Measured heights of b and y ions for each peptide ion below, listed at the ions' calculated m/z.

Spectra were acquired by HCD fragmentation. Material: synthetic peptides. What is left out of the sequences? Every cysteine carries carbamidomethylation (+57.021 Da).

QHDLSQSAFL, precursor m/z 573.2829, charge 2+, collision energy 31
132.102 33 y1
266.125 10 b2
279.170 100 y2
291.138 2 b5^2+
355.167 5 b6^2+
398.683 13 b7^2+
434.201 3 b8^2+
494.236 17 b4
581.268 22 b5
709.326 17 b6
796.358 24 b7
867.396 74 b8
1014.464 8 b9

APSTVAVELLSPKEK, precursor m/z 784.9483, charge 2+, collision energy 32
147.113 22 y1
169.097 21 b2
256.129 9 b3
276.155 9 y2
357.177 13 b4
404.250 6 y3
456.245 30 b5
501.303 74 y4
527.282 15 b6
588.335 49 y5
626.351 6 b7
657.387 2 y12^2+
700.903 3 y13^2+
701.419 25 y6
749.430 24 y14^2+
755.393 6 b8
814.503 23 y7
868.477 7 b9
943.546 54 y8
981.562 3 b10
1042.614 43 y9
1068.594 2 b11
1113.651 100 y10
1212.720 27 y11
1313.767 14 y12
1400.800 22 y13

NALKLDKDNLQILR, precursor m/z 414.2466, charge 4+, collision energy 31
175.119 36 y1
186.087 1 b2
201.147 2 y3^2+
214.137 3 b4^2+
265.176 1 y4^2+
288.203 47 y2
321.719 1 y5^2+
401.287 100 y3
427.266 20 b4
449.753 5 b8^2+
452.605 1 y11^3+
500.301 5 y8^2+
506.775 14 b9^2+
529.346 48 y4
540.350 4 b5
557.814 9 y9^2+
563.317 6 b10^2+
614.356 7 y10^2+
642.430 3 y5
655.377 2 b6
678.404 3 y11^2+
740.430 1 b13^2+
756.473 4 y6
871.500 4 y7
898.499 5 b8
1012.542 6 b9
1114.621 1 y9
1125.626 1 b10

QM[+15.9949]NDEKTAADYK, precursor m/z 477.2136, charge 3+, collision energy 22
147.113 9 y1
276.101 5 b2
284.142 5 y5^2+
310.176 100 y2
334.666 9 y6^2+
381.658 28 b6^2+
425.203 16 y3
432.182 17 b7^2+
467.700 16 b8^2+
496.240 67 y4
503.219 5 b9^2+
520.748 5 y9^2+
560.732 45 b10^2+
567.277 99 y5
577.770 10 y10^2+
642.264 3 b11^2+
651.288 4 y11^2+
668.325 78 y6
762.309 5 b6

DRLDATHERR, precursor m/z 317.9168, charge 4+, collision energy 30
166.114 5 y2^2+
175.119 62 y1
199.779 9 y4^3+
230.635 14 y3^2+
233.461 4 y5^3+
257.140 3 y6^3+
272.135 88 b2
299.164 79 y4^2+
331.220 18 y2
349.688 74 y5^2+
385.207 100 y6^2+
442.720 27 y7^2+
460.263 8 y3
499.262 3 y8^2+
500.246 74 b4
571.283 9 b5

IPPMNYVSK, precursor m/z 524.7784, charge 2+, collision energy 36
147.113 25 y1
211.144 16 b2
234.145 24 y2
333.213 6 y3
419.710 35 y7^2+
468.236 69 y8^2+
496.277 11 y4
610.320 16 y5
741.360 16 y6
838.413 100 y7
935.466 16 y8

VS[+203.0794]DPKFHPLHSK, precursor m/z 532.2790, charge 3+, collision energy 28
147.113 2 y1
234.145 10 y2
371.204 8 y3
545.811 100 y9^2+
556.275 2 b8^2+
581.341 21 y5
603.325 7 y10^2+
718.399 7 y6
865.468 7 y7
993.563 1 y8
1090.616 6 y9

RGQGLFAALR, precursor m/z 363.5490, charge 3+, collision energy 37
171.598 5 b3^2+
175.119 46 y1
200.109 1 b4^2+
214.130 9 b2
288.203 11 y2
342.188 18 b3
359.240 31 y3
399.210 100 b4
401.222 2 b8^2+
430.277 57 y4
512.294 27 b5
577.346 29 y5
659.362 4 b6

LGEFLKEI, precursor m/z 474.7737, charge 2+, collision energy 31
132.102 35 y1
171.113 72 b2
300.155 30 b3
389.239 100 y3
447.224 44 b4
502.324 34 y4
560.308 6 b5
649.392 29 y5
688.403 3 b6
778.435 16 y6
817.445 28 b7
835.456 72 y7

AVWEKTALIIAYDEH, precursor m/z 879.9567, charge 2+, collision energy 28
156.077 100 y1
171.113 11 b2
285.119 42 y2
357.192 32 b3
400.146 40 y3
486.235 37 b4
506.795 2 b9^2+
563.210 43 y4
563.337 4 b10^2+
598.856 3 b11^2+
614.330 13 b5
634.247 75 y5
637.343 19 y11^2+
701.864 13 y12^2+
715.377 24 b6
747.331 59 y6
786.414 24 b7
794.904 73 y13^2+
844.438 9 y14^2+
860.415 42 y7
899.499 25 b8
973.499 32 y8
1012.583 33 b9
1044.536 37 y9
1125.667 18 b10
1145.584 68 y10
1196.704 10 b11
1273.679 28 y11
1359.767 6 b12
1402.721 13 y12
1474.794 6 b13
1588.801 4 y13
1603.837 12 b14